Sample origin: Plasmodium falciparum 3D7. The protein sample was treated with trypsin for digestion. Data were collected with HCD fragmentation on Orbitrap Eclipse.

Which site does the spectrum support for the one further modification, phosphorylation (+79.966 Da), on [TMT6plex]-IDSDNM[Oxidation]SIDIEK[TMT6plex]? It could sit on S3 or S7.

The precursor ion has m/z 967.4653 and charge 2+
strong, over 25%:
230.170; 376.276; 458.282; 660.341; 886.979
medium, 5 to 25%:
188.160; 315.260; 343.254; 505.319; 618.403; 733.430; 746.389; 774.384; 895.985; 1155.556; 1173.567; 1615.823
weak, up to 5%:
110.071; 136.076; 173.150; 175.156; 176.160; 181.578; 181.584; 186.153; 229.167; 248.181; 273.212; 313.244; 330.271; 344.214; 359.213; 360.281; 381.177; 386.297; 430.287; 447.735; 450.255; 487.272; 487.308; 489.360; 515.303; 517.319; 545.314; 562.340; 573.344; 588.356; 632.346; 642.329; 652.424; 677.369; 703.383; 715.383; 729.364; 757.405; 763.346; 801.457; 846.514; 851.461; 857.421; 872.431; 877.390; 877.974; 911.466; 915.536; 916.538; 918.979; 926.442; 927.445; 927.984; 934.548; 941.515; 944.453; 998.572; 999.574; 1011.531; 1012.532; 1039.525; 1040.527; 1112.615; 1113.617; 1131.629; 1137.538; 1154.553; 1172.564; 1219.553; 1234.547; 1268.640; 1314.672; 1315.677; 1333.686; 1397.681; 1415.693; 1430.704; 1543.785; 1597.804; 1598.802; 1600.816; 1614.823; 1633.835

With the modification on S7 there is a fit to b3 at 545.314, b4 at 660.341 and b5 at 774.384; with it on S3 there is not. The modified site is S7, giving [TMT6plex]-IDSDNM[Oxidation]S[Phospho]IDIEK[TMT6plex].

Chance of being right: 0.99
Assignments:
whole tag: 230.170
a1: 315.260
b1: 343.254
y1: 376.276
a2: 430.287
b2: 458.282
y2-H2O: 487.308
y2: 505.319
a3: 517.319
b3: 545.314
y3: 618.403
a4: 632.346
b4-H2O: 642.329
b4: 660.341
y4: 733.430
a5: 746.389
b5: 774.384
y5: 846.514
b6-CH4SO: 857.421
y6-H3PO4: 915.536
y6-H3PO4 isotope: 916.538